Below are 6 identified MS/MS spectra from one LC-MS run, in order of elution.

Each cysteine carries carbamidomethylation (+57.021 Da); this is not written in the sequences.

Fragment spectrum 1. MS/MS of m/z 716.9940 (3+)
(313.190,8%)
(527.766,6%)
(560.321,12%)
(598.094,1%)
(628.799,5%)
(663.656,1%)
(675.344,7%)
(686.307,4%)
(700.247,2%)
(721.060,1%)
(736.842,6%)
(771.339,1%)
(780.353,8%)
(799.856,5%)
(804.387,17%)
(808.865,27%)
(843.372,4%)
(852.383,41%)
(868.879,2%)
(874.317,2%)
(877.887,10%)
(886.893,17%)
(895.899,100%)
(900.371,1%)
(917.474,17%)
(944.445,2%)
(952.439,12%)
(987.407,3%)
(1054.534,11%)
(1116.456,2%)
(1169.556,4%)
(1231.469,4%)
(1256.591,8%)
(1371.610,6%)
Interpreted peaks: y9++ 527.766; y5 560.321; y11++ 628.799; y6 675.344; y12++ 686.307; y13++ 736.842; y14-H2O++ 771.339; y14++ 780.353; y15-H2O++ 799.856; y7 804.387; y15++ 808.865; y16-H2O++ 843.372; y16++ 852.383; y17-H2O++ 886.893; y17++ 895.899; y8 917.474; y18++ 952.439; y9 1054.534; y10 1169.556; y11 1256.591; y12 1371.610
Top candidate: SGTISSGSTDSDHLEDSGLQR (confidence 99%)

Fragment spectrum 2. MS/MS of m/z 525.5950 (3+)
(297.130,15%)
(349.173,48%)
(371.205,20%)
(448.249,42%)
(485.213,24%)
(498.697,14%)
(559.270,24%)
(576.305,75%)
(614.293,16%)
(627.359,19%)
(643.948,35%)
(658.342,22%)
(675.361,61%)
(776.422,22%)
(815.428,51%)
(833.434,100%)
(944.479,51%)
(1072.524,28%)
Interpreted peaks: y3 349.173; y4 448.249; y5-NH3 559.270; y5 576.305; b7 614.293; y6-NH3 658.342; y6 675.361; y7 776.422; y8-H2O 815.428; y8 833.434; y9-NH3 944.479; y10-H2O 1072.524
Top candidate: GAAADVEQGTVQVSDK (confidence 90%)

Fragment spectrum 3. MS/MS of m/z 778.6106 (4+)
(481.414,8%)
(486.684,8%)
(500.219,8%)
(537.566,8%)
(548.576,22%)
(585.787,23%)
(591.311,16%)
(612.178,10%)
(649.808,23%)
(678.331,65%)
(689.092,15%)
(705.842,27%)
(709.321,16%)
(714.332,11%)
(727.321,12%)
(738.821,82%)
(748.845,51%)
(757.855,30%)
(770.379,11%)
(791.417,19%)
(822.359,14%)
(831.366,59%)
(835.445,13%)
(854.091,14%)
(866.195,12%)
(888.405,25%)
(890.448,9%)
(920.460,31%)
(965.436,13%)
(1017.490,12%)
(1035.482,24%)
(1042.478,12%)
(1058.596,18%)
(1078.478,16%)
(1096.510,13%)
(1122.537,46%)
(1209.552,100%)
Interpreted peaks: b4-NH3 500.219; b10++ 585.787; b11++ 649.808; y6 678.331; b12++ 714.332; b13-H2O++ 748.845; b13++ 757.855; y7 791.417; b14-H2O++ 822.359; b14++ 831.366; y8 920.460; y9-H2O 1017.490; y9 1035.482; b9 1042.478; y10 1122.537; y11 1209.552
Top candidate: KQEMHSLTSQQESM[+15.9949]IQSSDEISSDEIK (confidence 90%)

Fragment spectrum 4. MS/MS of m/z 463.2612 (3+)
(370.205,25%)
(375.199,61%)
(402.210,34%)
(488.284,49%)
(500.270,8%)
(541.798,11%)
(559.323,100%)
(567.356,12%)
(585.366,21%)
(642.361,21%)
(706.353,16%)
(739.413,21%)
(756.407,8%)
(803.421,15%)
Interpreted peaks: y3 375.199; y7++ 402.210; y4 488.284; y5 559.323; b5-H2O 567.356; b5 585.366; y6-CH4SO 642.361; y6 706.353; y7-CH4SO 739.413; y7 803.421
Top candidate: LKLETPM[+15.9949]AIAER (confidence 90%)

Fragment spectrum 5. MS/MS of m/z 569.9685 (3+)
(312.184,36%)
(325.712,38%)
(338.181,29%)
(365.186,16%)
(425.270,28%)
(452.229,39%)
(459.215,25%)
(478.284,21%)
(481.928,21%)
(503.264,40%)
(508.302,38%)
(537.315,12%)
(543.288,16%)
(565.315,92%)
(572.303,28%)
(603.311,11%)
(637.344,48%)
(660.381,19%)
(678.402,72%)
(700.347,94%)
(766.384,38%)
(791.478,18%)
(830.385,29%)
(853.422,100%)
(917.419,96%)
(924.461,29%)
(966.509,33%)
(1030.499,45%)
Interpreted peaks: y2 312.184; b3 338.181; y3 425.270; b4 452.229; y7++ 459.215; internal-LHNL 478.284; y12+++ 503.264; y4-CH4SO 508.302; a5 537.315; b5 565.315; y4 572.303; y5-CH4SO 637.344; b6-H2O 660.381; b6 678.402; b7 791.478; y6 830.385; y7-CH4SO 853.422; y7 917.419; y8-CH4SO 966.509; y8 1030.499
Top candidate: SLHNLLLSEEM[+15.9949]IHR (confidence 99%)

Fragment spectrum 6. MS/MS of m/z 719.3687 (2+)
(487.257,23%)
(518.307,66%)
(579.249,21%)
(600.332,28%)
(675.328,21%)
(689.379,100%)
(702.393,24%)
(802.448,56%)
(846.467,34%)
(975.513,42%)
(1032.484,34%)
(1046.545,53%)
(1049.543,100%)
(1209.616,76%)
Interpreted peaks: y4 487.257; y5 600.332; y7 846.467; y8 975.513; y9 1046.545; y10 1209.616
Top candidate: DLYAEFVLNEPK (confidence 99%)

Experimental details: Sample source (organism): Arabidopsis thaliana. Experimental condition: strain: Col-0; time: 2.5 weeks growth; medium: soil, 16 hour photoperiod. Protease: trypsin. Data acquired on Q Exactive.